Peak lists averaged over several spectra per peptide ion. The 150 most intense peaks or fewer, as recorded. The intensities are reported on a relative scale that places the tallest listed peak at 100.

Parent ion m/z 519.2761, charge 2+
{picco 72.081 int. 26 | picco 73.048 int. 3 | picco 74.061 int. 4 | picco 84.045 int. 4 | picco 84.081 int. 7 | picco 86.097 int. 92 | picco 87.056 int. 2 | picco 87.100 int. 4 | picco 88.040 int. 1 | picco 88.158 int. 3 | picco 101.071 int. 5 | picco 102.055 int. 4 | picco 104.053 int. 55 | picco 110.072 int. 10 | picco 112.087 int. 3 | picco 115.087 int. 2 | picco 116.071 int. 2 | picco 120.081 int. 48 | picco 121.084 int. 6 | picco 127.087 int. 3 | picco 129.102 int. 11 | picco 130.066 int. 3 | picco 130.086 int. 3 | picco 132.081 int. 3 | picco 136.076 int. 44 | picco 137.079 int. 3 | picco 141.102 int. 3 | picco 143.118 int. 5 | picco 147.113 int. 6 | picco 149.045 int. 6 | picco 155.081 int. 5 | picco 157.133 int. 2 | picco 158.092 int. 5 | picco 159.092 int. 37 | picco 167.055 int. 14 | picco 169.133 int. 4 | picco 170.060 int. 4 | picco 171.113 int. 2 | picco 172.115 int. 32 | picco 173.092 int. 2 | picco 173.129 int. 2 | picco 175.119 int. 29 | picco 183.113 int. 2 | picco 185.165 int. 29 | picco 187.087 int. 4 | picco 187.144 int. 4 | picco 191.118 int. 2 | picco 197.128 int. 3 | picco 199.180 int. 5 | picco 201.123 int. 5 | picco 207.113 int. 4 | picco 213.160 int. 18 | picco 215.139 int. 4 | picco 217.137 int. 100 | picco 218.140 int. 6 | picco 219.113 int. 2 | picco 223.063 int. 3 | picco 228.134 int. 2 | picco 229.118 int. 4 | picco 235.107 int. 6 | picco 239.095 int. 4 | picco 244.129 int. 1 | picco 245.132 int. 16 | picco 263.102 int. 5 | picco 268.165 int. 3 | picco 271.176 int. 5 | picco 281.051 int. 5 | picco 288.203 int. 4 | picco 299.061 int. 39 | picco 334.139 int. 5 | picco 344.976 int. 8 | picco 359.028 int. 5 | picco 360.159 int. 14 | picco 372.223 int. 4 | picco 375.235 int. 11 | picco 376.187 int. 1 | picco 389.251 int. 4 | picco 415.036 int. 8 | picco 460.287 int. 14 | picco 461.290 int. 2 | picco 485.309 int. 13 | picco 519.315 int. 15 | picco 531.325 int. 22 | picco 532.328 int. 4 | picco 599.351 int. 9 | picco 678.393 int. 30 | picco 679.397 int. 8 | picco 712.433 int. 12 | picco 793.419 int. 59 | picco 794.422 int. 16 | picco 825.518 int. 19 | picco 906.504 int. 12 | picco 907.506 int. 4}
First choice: MLDFAATLR - 99%
Modifications: none | Elemental formula: C46H76N12O13S | Theoretical neutral mass: 1036.5376 Da | Explained intensity: 57%
Annotated peaks: a2 (217.14), Imm-L/I (86.10), y7 (793.42), Imm-M (104.05), Imm-F (120.08), y6 (678.39), y1 (175.12), y5 (531.33), b2 (245.13), y7 isotope (794.42), y4 (460.29), b3 (360.16), y8 (906.50), y6 isotope (679.40), Imm-F isotope (121.08), internal DF-CO (235.11), a2 isotope (218.14), internal DFA (334.14), y2-NH3 (271.18), internal AT-H2O (155.08), internal LD-CO (201.12), y1-NH3 (158.09), internal DF (263.10), internal LD (229.12), y3 (389.25), Imm-T (74.06), y8 isotope (907.51), internal TL-CO (187.14), y2 (288.20), Imm-L/I isotope (87.10), y5 isotope (532.33), internal TL (215.14), y3-NH3 (372.22), internal TL-H2O (197.13), Imm-R-NH3 (112.09), internal FA (219.11), internal AT (173.09), internal FA-CO (191.12), y4 isotope (461.29), Imm-D (88.04), internal AAT (244.13), internal LDF (376.19)

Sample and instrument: Species sampled: Escherichia coli. Precursors were fragmented using HCD.